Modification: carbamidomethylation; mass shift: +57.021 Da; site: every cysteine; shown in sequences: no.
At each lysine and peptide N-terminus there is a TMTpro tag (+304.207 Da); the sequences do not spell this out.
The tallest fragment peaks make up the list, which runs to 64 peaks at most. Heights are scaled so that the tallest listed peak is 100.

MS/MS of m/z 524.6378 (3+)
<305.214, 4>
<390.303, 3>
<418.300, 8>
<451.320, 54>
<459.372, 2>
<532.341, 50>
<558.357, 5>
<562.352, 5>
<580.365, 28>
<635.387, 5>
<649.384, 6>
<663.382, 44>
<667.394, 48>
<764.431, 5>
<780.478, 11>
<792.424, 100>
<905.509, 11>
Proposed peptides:
#1 LNMELSEK: 99%
Theoretical neutral mass: 1570.8886 Da; Precursor mass error: +1.9 ppm; Bond coverage: 7 of 7; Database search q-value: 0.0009; Source protein: Endoplasmic reticulum resident protein 29 (ERP29, P30040); Location: 100-107; Measured neutral mass: 1570.892 Da
Marked peaks:
b4	792.424
y1	451.320
b2	532.341
y3	667.394
b3	663.382
y2	580.365
y4	780.478
b5	905.509
b1	418.300
y3-H2O	649.384
a3	635.387
a4	764.431
y2-H2O	562.352
whole tag	305.214
a1	390.303

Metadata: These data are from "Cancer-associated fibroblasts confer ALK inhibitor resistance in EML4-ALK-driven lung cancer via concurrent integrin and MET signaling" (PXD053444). Sample source (organism): Homo sapiens. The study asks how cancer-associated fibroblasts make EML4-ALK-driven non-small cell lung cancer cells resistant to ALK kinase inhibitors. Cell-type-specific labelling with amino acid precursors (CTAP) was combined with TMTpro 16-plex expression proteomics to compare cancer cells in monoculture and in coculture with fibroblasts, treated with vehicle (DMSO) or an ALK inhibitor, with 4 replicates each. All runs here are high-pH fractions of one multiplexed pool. The sample: run type: fraction series; extract: whole proteome (no phospho-enrichment); tmt channels: vehicle (DMSO) or ALK inhibitor (AL1), monoculture or coculture with fibroblasts, 4 replicates each; fraction: 16. Peptides were produced with trypsin as the protease. Which instrument? Q Exactive.